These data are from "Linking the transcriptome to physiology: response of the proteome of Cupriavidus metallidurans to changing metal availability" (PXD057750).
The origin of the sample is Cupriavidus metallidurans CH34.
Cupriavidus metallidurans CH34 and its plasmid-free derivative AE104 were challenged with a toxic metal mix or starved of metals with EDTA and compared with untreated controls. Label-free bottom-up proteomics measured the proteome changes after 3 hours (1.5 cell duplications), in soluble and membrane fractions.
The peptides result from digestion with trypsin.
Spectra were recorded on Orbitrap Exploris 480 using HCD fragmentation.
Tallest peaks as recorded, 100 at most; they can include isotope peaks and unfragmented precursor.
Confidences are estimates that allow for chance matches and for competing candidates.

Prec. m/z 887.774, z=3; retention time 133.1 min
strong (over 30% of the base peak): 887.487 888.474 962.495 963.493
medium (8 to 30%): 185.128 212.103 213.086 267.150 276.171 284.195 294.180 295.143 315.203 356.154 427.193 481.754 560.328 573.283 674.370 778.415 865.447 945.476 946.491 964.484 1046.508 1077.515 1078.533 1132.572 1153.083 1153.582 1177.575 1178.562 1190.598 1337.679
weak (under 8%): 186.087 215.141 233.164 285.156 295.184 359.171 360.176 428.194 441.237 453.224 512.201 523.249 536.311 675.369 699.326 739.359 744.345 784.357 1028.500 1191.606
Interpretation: FKGQVGEQATMFFLDPSGNALEFK - 99%
PTMs: none
Residues the ladder does not order: F1-K2, G3-V5, G6-A9, G18-A20, L21-E22, F23-K24
Fragment matches:
185.128 int AL
186.087 int GQ
213.086 int DP
267.150 int FF-CO
276.171 b2
285.156 int GQV
294.180 y2
295.143 int FF
427.193 int PSGNA
481.754 y9++
536.311 y4
560.328 b5
778.415 y7
865.447 y8
945.476 b9
962.495 y9
963.493 y9 M+1
1028.500 b10-H2O
1046.508 b10
1077.515 y10
1177.575 b11
1190.598 y11
1191.606 y11 M+1
1337.679 y12